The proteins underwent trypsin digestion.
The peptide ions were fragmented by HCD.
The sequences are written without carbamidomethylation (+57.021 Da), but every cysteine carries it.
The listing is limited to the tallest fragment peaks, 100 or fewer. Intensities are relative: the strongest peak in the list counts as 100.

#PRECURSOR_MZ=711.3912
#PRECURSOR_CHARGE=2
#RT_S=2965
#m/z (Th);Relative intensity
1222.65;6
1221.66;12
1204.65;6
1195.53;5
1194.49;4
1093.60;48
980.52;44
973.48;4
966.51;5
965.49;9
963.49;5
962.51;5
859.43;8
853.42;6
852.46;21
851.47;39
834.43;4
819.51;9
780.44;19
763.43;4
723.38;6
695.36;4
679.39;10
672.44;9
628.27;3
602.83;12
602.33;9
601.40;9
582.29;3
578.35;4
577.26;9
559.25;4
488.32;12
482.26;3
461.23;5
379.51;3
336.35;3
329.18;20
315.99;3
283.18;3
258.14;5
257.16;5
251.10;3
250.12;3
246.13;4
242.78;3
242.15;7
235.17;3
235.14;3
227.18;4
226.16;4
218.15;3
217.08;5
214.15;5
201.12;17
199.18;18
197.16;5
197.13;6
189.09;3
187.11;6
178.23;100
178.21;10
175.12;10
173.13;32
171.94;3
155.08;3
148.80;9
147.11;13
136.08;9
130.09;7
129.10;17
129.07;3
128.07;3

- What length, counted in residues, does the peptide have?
  A total of 12 residues.

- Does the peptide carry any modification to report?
  No reportable modification.

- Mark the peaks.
  129.10  y1-H2O
130.09  y1-NH3
147.11  y1
173.13  a2
201.12  b2
214.15  int LQ-CO
242.15  int LQ
329.18  b3
578.35  y4
602.33  y10-H2O^2
602.83  y10-NH3^2
679.39  y5
780.44  y6
834.43  y7-NH3
851.47  y7
962.51  y8-H2O
963.49  y8-NH3
980.52  y8
1093.60  y9
1204.65  y10-NH3
1221.66  y10

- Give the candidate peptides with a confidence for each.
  {"SLQLEATTQFRK": 0.99}

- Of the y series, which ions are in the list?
  y1, y4, y5, y6, y7, y8, y9 and y10.